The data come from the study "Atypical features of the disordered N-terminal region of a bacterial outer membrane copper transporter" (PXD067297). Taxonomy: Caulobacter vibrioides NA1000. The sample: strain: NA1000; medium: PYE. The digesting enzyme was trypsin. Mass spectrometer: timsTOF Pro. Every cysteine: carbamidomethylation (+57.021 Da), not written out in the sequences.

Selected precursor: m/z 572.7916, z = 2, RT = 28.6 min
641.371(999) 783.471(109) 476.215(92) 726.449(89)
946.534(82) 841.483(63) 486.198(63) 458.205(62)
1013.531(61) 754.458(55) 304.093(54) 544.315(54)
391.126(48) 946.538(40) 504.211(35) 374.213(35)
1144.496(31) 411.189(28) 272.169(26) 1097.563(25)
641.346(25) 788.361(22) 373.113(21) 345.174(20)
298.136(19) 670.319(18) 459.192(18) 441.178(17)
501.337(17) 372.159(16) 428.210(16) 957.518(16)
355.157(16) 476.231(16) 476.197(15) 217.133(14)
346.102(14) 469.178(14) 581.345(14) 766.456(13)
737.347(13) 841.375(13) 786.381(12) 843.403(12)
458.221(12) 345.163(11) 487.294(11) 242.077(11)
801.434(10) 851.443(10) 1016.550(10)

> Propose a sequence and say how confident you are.
MGDSLPGLQAR (confident, 99%)

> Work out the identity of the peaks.
304.09: b3
373.11: b4-H2O
374.21: y3
391.13: b4
476.22: a5
486.20: b5-H2O
487.29: y4
504.21: b5
544.32: y5
641.37: y6
754.46: y7
841.48: y8
1013.53: y10

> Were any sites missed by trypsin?
Zero missed sites.